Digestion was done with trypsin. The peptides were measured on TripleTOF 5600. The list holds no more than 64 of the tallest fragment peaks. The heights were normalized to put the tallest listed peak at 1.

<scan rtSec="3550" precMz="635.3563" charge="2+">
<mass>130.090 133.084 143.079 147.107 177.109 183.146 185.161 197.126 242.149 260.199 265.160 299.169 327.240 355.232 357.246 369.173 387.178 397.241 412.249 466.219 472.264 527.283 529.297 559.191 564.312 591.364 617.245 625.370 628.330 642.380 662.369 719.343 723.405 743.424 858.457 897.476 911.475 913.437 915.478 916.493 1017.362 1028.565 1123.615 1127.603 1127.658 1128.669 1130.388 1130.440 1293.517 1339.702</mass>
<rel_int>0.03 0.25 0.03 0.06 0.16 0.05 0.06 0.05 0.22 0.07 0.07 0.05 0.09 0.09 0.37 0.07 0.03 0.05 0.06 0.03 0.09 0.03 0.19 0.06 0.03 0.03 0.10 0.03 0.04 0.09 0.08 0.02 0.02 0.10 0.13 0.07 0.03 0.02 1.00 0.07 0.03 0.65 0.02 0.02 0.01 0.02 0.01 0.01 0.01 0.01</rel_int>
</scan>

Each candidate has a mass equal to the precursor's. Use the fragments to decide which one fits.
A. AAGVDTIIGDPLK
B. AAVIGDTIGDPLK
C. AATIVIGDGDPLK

Answer: B, AAVIGDTIGDPLK.

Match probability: 99%
Explained peaks: [(260.199, "y2"), (357.246, "y3"), (529.297, "y5"), (642.380, "y6"), (743.424, "y7"), (858.457, "y8"), (915.478, "y9"), (1028.565, "y10"), (564.312, "y11++"), (143.079, "b2"), (242.149, "b3"), (355.232, "b4"), (412.249, "b5"), (527.283, "b6"), (628.330, "b7"), (1123.615, "b12"), (897.476, "y9-H2O"), (723.405, "b8-H2O"), (327.240, "a4")]